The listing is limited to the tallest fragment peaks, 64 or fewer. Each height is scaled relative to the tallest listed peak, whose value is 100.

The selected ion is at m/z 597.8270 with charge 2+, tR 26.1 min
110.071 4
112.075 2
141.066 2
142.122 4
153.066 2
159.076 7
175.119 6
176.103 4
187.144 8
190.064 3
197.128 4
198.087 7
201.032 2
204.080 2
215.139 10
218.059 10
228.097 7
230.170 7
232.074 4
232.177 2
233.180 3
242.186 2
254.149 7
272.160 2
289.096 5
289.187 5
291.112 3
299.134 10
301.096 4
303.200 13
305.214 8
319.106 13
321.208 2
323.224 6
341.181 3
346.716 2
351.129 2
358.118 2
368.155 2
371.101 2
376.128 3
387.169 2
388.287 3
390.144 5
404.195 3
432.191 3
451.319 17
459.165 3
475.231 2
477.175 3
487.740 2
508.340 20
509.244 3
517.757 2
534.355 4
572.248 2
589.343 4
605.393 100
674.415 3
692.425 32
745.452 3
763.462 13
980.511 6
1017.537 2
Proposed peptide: ITGC(+57.02)ASPGK(+304.21) (confidence 0.99)
Modified residues: carbamidomethylation on C4 and a TMTpro tag on K9
Elemental formula: C44[13C]7H88N12[15N]2O16S
Theoretical neutral mass: 1193.6399 Da
Precursor error: -0.4 ppm
Intensity explained: 69%
Bonds covered: 7 of 8
Protein match: T-complex protein 1 subunit delta (CCT4, P50991)
Position in protein: 376-384
Observed mass: 1193.639 Da
Stretches of unproven order: I1-T2
What each peak is:
y(3) 605.393
y(4) 692.425
y(2) 508.340
y(1) 451.319
internal TGC(+57.02) 319.106
y(5) 763.462
b(2) 215.139
internal GC(+57.02) 218.059
a(2) 187.144
intact tag 305.214
b(3)-18 254.149
internal TG 159.076
y(7) 980.511
internal TGC(+57.02)A 390.144
internal GC(+57.02)A 289.096
internal C(+57.02)A 232.074
b(2)-18 197.128
internal TGC(+57.02)-18 301.096
a(4) 404.195
internal GC(+57.02)-28 190.064
y(4)-18 674.415
b(4) 432.191
internal GC(+57.02)AS 376.128
y(5)-18 745.452
y(4)^2 346.716
b(6)-18 572.248
b(3) 272.160
internal TG-18 141.066
internal C(+57.02)A-28 204.080

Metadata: Organism(s): Homo sapiens. The sample was digested using trypsin. Instrument used: Orbitrap Exploris 480. Fragmentation used: HCD.